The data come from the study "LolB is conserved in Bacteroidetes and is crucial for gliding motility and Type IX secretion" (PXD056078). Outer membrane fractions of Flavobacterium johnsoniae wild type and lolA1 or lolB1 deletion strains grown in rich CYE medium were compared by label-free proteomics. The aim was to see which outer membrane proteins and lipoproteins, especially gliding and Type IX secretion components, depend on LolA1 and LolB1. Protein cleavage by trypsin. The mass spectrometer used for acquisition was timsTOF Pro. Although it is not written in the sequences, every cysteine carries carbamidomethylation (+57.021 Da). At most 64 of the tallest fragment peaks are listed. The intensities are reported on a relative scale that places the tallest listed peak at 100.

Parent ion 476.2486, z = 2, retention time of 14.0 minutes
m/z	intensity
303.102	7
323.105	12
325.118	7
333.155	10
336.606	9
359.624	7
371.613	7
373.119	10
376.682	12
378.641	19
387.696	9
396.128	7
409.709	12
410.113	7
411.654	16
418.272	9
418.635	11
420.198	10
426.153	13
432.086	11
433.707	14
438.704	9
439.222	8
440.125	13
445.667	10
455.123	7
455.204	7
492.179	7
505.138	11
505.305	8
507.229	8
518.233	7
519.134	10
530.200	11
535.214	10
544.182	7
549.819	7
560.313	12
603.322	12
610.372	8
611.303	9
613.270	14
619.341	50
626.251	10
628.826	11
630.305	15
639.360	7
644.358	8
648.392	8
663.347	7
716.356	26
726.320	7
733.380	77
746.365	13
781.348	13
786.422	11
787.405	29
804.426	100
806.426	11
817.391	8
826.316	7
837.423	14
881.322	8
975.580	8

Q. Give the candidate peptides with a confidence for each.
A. FANNSTGIK - near certain, 99%

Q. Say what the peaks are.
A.
418.272  y4
505.305  y5
619.341  y6
733.380  y7
804.426  y8
333.155  b3
716.356  y7-NH3
786.422  y8-H2O
787.405  y8-NH3

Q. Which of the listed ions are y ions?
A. y4, y5, y6, y7 and y8.

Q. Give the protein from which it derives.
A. Uronate isomerase (uxaC, A5FC03), residues 171 to 179.

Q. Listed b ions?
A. b3.